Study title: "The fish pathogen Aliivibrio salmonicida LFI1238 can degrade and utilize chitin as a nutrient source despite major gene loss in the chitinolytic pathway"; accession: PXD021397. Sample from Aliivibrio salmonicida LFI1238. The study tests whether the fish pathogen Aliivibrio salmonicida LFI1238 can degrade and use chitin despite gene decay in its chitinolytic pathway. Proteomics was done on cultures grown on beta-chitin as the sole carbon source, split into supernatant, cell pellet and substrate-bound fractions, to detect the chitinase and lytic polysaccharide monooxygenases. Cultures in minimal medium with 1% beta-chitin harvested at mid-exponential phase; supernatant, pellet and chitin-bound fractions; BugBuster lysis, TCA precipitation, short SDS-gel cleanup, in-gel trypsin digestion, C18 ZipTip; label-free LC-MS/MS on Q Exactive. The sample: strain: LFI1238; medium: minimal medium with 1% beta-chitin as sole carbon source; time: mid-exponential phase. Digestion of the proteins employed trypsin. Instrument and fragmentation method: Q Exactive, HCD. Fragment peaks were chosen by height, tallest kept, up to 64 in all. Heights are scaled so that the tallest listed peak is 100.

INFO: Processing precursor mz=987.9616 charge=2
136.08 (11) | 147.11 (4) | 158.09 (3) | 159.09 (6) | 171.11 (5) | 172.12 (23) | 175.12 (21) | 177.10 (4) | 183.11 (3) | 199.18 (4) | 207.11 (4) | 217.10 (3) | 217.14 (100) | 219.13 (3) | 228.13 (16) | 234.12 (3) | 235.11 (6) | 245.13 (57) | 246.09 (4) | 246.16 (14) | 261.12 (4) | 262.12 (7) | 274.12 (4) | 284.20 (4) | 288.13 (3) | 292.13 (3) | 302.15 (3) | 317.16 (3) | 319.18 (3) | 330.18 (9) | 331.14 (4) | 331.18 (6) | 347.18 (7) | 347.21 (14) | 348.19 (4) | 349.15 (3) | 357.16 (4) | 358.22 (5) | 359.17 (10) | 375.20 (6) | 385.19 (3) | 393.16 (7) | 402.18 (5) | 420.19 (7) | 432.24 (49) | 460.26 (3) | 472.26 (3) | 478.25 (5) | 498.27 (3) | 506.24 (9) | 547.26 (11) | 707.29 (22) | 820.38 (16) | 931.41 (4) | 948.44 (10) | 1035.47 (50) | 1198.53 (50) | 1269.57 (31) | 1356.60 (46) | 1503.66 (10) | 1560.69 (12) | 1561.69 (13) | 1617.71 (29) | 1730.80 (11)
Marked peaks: immonium Y = 136.08, y1-NH3 = 158.09, immonium W = 159.09, internal IG = 171.11, y1 = 175.12, internal FS-CO = 207.11, internal FS-H2O = 217.10, a2 = 217.14, internal IGG = 228.13, internal FS = 235.11, b2 = 245.13, y2 = 246.16, internal GGF = 262.12, internal GFS-H2O = 274.12, internal IIG = 284.20, internal GFS = 292.13, internal GGFS = 349.15, b3 = 358.22, internal IGGF = 375.20, internal QIC[+57.0215] = 402.18, y3 = 432.24, b5 = 472.26, y4 = 547.26, y5 = 707.29, y6 = 820.38, y7-NH3 = 931.41, y7 = 948.44, y8 = 1035.47, y9 = 1198.53, y10 = 1269.57, y11 = 1356.60, y12 = 1503.66, y13 = 1560.69, y13 M+1 = 1561.69, y14 = 1617.71, y15 = 1730.80
Candidates, best first:
1. MIIGGFSAYSQIC[+57.0215]DWAR (0.99)
Modified residues: carbamidomethylation on C13; Elemental formula: C88H131N23O25S2; Calculated mass: 1973.9128 Da; Share of listed intensity explained: 80%; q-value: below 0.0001; Observed mass: 1973.909 Da